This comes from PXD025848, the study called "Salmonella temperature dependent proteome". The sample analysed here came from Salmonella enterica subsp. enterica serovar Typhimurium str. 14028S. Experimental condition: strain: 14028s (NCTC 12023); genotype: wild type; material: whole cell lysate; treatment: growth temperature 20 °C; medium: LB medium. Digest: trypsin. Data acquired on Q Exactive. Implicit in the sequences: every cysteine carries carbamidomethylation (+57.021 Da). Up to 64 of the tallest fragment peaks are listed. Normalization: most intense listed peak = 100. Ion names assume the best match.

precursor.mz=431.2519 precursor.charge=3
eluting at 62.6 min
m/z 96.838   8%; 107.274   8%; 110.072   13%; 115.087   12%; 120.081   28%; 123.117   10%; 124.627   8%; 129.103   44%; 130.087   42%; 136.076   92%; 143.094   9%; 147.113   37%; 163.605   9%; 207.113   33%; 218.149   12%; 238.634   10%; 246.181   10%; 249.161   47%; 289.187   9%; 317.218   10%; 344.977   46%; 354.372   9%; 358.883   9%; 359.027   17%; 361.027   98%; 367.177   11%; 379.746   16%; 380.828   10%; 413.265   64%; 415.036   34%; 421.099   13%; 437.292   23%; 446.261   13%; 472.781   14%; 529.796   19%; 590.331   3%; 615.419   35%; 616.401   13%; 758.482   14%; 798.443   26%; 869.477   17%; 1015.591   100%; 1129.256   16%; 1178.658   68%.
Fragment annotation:
* 147.113 = y1+ +K
* 218.149 = y2+ +A
* 289.187 = y3+ +A
* 758.482 = y7+
* 379.746 = y7++
* 472.781 = y9++ +AD
* 1015.591 = y10+ +A
* 1178.658 = y11+ +Y
* 129.103 = y1-H2O+
* 130.087 = y1-NH3+
* 249.161 = a2+
* 136.076 = immonium Y
Interpretation: LYAADSRLIAAK
Certainty: very strong
Formula: C58H98N16O17
Theoretical neutral mass: 1290.7296 Da
Precursor error: +3.3 ppm
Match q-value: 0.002
Observed mass: 1290.734 Da
Residues the ladder does not order: A4-D5, S6-I9